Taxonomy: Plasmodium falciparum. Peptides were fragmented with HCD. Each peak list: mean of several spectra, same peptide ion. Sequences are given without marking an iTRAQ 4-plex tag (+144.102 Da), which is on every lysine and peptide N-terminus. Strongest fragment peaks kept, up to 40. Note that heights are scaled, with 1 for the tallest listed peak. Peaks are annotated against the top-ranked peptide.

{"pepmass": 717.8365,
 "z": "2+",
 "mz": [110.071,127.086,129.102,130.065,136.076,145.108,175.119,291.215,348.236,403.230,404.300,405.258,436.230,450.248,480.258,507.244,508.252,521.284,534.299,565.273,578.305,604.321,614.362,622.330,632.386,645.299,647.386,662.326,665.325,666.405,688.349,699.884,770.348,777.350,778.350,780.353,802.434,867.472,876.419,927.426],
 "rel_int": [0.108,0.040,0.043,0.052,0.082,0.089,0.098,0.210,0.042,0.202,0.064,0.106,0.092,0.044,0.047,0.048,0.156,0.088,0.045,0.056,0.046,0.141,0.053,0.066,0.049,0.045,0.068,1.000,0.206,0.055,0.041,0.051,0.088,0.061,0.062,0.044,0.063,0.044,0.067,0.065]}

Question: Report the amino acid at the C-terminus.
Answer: That is arginine (R).

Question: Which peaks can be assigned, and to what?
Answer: {"y1 +R": 175.119, "y3 +ID": 403.230, "y5 +FD": 665.325, "y6 +D": 780.353, "y7 +F": 927.426, "b3 +SFE": 508.252, "b5 +FD": 770.348, "a3": 480.258, "intact tag": 145.108}

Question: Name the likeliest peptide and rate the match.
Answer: {"SFEFDFDIDR": "99%"}

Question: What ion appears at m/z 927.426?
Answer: The ion y7 gives the peak at m/z 927.426; it corresponds to the last 7 residues (FDFDIDR), charge 1+.

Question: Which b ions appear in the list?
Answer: b3 and b5.